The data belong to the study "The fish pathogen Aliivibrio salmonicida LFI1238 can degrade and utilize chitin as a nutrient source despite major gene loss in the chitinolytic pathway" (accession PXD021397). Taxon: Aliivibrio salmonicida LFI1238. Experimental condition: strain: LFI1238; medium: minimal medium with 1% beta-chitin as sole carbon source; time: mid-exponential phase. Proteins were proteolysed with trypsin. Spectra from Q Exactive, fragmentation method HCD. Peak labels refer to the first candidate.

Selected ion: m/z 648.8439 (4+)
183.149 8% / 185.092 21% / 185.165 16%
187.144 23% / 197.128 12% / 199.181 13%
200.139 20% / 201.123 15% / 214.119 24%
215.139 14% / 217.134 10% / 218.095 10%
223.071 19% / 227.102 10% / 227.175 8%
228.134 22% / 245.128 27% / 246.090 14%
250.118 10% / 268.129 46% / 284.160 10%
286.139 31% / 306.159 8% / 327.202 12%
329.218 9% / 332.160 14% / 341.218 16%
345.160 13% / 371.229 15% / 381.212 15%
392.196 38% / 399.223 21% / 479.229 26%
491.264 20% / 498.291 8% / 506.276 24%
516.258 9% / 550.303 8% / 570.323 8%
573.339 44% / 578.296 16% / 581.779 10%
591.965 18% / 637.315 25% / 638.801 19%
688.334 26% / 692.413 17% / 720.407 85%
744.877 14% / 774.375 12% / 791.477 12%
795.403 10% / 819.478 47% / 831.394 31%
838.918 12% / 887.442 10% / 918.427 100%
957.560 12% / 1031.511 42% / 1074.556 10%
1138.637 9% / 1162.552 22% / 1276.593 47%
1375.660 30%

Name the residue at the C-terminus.
R, that is, arginine.

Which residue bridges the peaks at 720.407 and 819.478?
The spacing of 99.071 matches valine (V), whose residue mass is 99.068.

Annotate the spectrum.
y2 +MR at 306.159, y4 +SI at 506.276, y5 +M at 637.315, y6 +H at 774.375, y7 +G at 831.394, y8 +S at 918.427, y9 +I at 1031.511, y9++ at 516.258, y10 +M at 1162.552, y10++ at 581.779, y11 +N at 1276.593, y11++ at 638.801, y12 +V at 1375.660, y12++ at 688.334, y13++ +I at 744.877, y14++ +T at 795.403, y15++ +S at 838.918, y16++ +P at 887.442, y16+++ at 591.965, b3 +KIS at 329.218, b5 +PF at 573.339, b6 +F at 720.407, b7 +V at 819.478, y4-NH3++ at 245.128, a6 at 692.413, a7 at 791.477, int SP at 185.092, int TI-CO at 187.144, int VP at 197.128, int IS at 201.123, int VN at 214.119, int TI at 215.139, int NM-CO at 218.095, int NM at 246.090, int PST-H2O at 268.129, int VPS at 284.160, int PST at 286.139, int IVN at 327.202, int SPF at 332.160, int VNM at 345.160, int PFF at 392.196, int PSTI at 399.223, int SPFF at 479.229, int PFFV at 491.264, int PSTIV at 498.291

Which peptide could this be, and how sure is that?
KISPFFVPSTIVNMISGHMSIMR
Estimated confidence: near certain

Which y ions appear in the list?
y2, y4, y5, y6, y7, y8, y9, y10, y11, y12, y13, y14, y15 and y16.

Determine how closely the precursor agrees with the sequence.
Expected m/z 648.8429; deviation +1.5 ppm.

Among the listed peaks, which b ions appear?
b3, b5, b6 and b7.

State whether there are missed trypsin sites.
The sequence shows 1: after K1.